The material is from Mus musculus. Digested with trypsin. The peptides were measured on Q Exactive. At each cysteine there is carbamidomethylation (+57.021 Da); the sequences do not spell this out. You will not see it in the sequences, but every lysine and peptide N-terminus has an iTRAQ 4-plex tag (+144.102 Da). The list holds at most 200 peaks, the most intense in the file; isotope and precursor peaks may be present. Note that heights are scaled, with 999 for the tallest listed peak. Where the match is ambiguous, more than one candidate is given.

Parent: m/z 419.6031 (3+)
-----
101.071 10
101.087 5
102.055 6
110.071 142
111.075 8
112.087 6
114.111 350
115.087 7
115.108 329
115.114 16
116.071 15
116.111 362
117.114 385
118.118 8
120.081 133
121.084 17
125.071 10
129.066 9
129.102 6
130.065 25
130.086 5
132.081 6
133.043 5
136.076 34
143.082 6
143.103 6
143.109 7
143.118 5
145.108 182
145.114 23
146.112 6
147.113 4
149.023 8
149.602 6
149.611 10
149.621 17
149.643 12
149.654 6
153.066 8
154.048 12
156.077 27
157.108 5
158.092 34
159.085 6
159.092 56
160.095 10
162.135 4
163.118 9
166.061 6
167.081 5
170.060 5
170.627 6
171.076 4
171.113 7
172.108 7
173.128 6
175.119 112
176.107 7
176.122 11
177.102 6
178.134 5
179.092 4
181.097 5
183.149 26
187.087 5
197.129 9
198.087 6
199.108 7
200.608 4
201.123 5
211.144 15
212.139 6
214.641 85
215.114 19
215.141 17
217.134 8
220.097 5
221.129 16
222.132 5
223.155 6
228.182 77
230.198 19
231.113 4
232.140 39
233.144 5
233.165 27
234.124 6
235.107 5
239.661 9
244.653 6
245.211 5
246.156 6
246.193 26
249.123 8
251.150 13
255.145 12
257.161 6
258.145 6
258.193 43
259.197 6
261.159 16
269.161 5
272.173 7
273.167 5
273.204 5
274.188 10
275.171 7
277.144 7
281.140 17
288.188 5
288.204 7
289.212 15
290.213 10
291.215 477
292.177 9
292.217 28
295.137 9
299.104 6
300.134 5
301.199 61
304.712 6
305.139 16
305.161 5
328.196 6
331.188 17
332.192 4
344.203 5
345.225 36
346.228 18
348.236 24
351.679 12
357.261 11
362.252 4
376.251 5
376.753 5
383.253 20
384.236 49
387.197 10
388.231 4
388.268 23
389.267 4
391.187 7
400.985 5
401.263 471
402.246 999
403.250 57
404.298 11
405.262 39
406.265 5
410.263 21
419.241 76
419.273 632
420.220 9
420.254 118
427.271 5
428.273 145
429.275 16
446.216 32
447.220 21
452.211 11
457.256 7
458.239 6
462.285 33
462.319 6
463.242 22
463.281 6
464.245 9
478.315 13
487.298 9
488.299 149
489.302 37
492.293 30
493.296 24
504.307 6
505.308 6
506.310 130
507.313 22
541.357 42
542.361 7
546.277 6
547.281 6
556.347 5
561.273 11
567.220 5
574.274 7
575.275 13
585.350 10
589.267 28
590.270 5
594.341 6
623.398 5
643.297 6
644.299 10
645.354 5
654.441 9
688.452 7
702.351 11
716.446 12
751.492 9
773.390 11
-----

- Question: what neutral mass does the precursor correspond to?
  Neutral mass = 3 × (m/z − 1.00728) = 1255.787 Da.

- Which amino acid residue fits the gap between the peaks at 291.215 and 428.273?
  Delta = 137.058; match: histidine (H) (residue mass 137.059).

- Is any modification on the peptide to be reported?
  No, none.

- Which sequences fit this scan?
  IFTPLLHK
ID confidence: 99%
Alternative assignments: n/a

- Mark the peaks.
  m/z 110.071: immonium H
m/z 111.075: immonium H iso1
m/z 114.111: reporter
m/z 115.108: reporter
m/z 115.114: reporter
m/z 116.111: reporter
m/z 117.114: reporter
m/z 118.118: reporter iso1
m/z 120.081: immonium F
m/z 121.084: immonium F iso1
m/z 145.108: cleaved tag
m/z 146.112: cleaved tag iso1
m/z 214.641: y(2)^2
m/z 215.141: y(2)^2 iso1
m/z 230.198: a(1)
m/z 258.193: b(1)
m/z 259.197: b(1) iso1
m/z 273.204: y(1)-H2O
m/z 274.188: y(1)-NH3
m/z 291.215: y(1)
m/z 292.217: y(1) iso1
m/z 376.251: y(5)^2
m/z 376.753: y(5)^2 iso1
m/z 405.262: b(2)
m/z 406.265: b(2) iso1
m/z 410.263: y(2)-H2O
m/z 428.273: y(2)
m/z 429.275: y(2) iso1
m/z 478.315: a(3)
m/z 488.299: b(3)-H2O
m/z 489.302: b(3)-H2O iso1
m/z 506.310: b(3)
m/z 507.313: b(3) iso1
m/z 541.357: y(3)
m/z 542.361: y(3) iso1
m/z 585.350: b(4)-H2O
m/z 654.441: y(4)
m/z 688.452: a(5)
m/z 716.446: b(5)
m/z 751.492: y(5)